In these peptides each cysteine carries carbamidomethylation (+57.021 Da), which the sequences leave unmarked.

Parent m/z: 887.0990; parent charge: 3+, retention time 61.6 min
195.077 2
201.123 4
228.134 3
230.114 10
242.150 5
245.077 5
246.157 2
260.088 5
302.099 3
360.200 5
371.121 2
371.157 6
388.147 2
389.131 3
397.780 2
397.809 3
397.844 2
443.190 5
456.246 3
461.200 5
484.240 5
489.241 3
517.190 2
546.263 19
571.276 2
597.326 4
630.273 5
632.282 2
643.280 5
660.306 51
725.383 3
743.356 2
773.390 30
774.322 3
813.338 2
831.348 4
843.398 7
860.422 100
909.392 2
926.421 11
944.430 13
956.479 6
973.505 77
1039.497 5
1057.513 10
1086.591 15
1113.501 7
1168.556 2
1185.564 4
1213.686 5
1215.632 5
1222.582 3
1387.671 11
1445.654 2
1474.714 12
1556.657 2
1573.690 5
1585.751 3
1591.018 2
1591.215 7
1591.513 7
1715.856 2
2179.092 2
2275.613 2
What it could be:
* TQSGSPSEGILQSGDEILSINGENAR (99%)
Mods: none
Chemical formula: C108H179N33O45
Calculated mass: 2658.2733 Da
Precursor mass error: +0.7 ppm
Explained intensity: 88%
Bond coverage: 18 of 25
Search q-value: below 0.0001
Protein match: PDZ domain-containing protein (A0A3Q0KF90)
Protein's organism: Schistosoma mansoni
Explained peaks: 860.42 = y8; 973.51 = y9; 660.31 = y6; 773.39 = y7; 546.26 = y5; 1086.59 = y10; 944.43 = b10; 1474.71 = y14; 1387.67 = y13; 926.42 = b10-H2O; 230.11 = b2; 1057.51 = b11; 843.40 = y8-NH3; 371.16 = int. PSEG; 956.48 = y9-NH3; 1039.50 = b11-H2O; 245.08 = int. DE; 461.20 = b5; 1573.69 = b16; 360.20 = y3; 484.24 = int. PSEGI; 242.15 = int. LQ; 260.09 = int. SGD; 1215.63 = y11; 643.28 = y6-NH3; 443.19 = b5-H2O; 201.12 = int. LS; 597.33 = int. PSEGIL; 1185.56 = b12; 831.35 = b9; 389.13 = int. SGDE; 774.32 = b8; 302.10 = int. GDE; 228.13 = int. IN; 489.24 = y4; 1585.75 = y15-NH3; 388.15 = int. QSGD; 1556.66 = b16-NH3; 1715.86 = y16; 246.16 = y2; 1168.56 = b12-NH3; 813.34 = b9-H2O

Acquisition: Sampled organism(s): Schistosoma mansoni. Sample details: material: esophageal fragment; time: adult, 45 days after mouse infection. The peptides come from proteins digested with trypsin.